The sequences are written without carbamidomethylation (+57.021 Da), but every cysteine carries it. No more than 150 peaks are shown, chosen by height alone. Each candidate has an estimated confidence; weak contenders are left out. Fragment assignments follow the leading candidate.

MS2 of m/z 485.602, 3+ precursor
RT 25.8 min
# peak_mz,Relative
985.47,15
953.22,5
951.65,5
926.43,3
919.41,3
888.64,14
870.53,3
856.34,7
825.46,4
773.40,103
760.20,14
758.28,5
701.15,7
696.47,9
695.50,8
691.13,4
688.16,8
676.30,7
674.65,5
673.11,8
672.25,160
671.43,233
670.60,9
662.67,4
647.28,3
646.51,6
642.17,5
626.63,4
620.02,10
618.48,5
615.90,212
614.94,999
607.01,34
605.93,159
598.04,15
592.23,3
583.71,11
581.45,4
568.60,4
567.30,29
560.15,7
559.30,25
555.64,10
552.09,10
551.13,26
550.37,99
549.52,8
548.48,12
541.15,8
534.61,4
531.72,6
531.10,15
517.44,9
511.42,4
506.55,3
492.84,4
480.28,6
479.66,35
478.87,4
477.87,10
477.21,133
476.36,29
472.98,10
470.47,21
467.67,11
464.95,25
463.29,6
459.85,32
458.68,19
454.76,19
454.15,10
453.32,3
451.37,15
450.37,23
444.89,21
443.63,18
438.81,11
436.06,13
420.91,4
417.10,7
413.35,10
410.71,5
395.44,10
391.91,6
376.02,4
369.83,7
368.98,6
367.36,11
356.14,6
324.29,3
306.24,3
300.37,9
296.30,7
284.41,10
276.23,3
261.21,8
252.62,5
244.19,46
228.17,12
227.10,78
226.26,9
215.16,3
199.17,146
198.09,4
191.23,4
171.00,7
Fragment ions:
614.94 y10^2
671.43 y11^2
605.93 y10-H2O^2
199.17 a2
477.21 y8^2
550.37 y9^2 or y5-NH3
244.19 y2
479.66 p-H2O^3
567.30 y5
444.89 b7^2
470.47 y4
Rank 1: ILEFQEKPPEPK, 99%
Formula: C68H107N15O20; Theoretical neutral mass: 1453.7817 Da; Matched intensity: 58%; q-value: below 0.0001; Protein: Glucose-1-phosphate adenylyltransferase (glgC, A0AAC9QTF4); Organism: Eubacterium limosum; Observed mass: 1453.784 Da; Order not fixed by the main ion series: E3-F4, Q5-K7, P9-E10, P11-K12

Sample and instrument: Source species: Eubacterium limosum. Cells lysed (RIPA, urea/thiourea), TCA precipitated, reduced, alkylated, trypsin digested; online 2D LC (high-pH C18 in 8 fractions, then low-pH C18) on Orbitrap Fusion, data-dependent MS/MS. Experimental condition: strain: ATCC 8486; genome: CP019962.1; material: cells; treatment: gamma-butyrobetaine as growth substrate; dose: 50 mM; medium: defined anaerobic low salt medium. Proteolysis was carried out with trypsin. Instrument used: Orbitrap Fusion. Fragments were measured at unit resolution, so match them within 0.5 m/z.